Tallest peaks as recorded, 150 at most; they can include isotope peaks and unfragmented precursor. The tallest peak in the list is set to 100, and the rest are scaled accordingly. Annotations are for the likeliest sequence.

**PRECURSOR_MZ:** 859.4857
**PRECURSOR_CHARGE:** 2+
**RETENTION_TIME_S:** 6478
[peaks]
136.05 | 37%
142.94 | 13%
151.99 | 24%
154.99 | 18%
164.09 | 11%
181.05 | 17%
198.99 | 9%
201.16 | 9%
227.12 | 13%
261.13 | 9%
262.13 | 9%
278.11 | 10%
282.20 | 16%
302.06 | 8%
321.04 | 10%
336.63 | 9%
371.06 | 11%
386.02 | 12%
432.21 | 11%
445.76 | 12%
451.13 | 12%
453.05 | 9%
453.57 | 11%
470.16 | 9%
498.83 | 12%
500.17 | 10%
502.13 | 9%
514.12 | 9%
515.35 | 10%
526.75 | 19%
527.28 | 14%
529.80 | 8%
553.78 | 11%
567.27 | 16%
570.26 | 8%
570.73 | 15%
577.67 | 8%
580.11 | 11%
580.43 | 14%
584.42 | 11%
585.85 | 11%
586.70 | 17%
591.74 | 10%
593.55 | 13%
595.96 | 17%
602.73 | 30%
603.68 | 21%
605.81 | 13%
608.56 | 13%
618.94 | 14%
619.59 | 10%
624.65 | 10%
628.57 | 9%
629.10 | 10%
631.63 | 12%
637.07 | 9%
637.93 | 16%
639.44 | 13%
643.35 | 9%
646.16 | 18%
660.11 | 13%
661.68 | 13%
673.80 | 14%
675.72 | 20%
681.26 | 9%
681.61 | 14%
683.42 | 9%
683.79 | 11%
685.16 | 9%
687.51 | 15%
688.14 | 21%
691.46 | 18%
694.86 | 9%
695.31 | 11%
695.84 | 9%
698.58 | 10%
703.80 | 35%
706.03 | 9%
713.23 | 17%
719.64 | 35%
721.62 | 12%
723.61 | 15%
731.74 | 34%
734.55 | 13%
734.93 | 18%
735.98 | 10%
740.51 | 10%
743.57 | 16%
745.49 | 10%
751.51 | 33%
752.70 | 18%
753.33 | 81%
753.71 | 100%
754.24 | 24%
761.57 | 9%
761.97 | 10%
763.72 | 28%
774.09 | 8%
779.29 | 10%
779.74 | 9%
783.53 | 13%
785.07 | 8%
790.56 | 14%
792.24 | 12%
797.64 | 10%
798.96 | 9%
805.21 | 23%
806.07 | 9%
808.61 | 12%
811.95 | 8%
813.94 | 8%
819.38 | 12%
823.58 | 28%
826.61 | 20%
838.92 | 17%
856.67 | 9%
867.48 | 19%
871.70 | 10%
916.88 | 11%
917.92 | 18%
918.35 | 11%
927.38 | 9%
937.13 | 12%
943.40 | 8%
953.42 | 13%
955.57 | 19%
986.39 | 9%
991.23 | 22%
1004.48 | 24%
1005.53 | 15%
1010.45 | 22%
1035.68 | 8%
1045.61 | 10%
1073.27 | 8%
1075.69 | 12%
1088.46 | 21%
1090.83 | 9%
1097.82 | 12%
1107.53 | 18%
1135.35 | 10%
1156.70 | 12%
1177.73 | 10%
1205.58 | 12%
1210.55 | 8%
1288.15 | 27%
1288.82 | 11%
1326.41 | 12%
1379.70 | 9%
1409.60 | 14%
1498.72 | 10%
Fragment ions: y14++ (753.71), Imm-Y (136.05), y9 (1004.48), y5 (567.27), a3 (282.20), y9 13C (1005.53), y7 (808.61), y10 (1075.69), b5 (514.12), b6 (643.35)
Best match: LVPGFEAPVKLAYSAR (high)
Modifications: none | Chemical formula: C81H128N20O21 | Calculated mass: 1716.9563 Da | Error: +0.3 ppm | Share of listed intensity explained: 11% | Bonds covered: 6 of 15 | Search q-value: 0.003 | Source protein: Glutamine synthetase (glnA1, Q0K990) | Position in protein: 325-340 | Protein's organism: Cupriavidus necator

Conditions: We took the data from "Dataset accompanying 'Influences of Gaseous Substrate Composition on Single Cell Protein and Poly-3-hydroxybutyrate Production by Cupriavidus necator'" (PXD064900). Organism of origin: Cupriavidus necator H16. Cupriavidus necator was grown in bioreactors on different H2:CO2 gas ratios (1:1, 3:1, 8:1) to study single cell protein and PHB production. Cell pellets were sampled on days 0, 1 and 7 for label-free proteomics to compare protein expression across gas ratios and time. The sample: strain: H16 (ATCC 17699); material: cell pellet; medium: defined minimal medium DSM 55 modified. Peptides were produced with trypsin as the protease. Spectrometer: Orbitrap Fusion Lumos. Fragment m/z values are accurate only to about 0.5.